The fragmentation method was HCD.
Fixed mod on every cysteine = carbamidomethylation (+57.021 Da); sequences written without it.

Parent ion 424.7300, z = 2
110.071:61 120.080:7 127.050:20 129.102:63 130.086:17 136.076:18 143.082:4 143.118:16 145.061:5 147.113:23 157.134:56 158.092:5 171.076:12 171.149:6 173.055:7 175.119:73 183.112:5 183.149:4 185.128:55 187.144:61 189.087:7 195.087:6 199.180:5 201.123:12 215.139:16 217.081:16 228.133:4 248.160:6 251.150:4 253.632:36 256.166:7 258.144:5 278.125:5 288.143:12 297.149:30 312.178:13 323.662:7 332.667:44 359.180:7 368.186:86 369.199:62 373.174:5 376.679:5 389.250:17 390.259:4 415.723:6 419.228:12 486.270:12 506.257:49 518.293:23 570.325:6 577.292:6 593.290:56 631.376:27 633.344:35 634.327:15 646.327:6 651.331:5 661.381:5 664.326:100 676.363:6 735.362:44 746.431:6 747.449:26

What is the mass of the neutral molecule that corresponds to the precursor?
847.445 Da [(m/z − 1.00728) × 2].

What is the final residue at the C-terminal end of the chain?
R = arginine.

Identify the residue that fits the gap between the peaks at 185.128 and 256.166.
Spacing 71.038 -> alanine (A), residue mass 71.037.

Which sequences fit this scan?
LAASHGHR [secure]

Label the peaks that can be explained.
175.119  y1
312.178  y2
369.199  y3
506.257  y4
253.632  y4²⁺
593.290  y5
297.149  y5²⁺
664.326  y6
332.667  y6²⁺
735.362  y7
368.186  y7²⁺
185.128  b2
256.166  b3
158.092  y1-NH3
288.143  y5-H2O²⁺
323.662  y6-H2O²⁺
359.180  y7-H2O²⁺
157.134  a2
415.723  precursor-H2O²⁺
143.082  AA internal
195.087  HG internal
110.071  immonium H

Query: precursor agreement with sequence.
The calculated m/z is 424.7279, so the error is +4.9 ppm.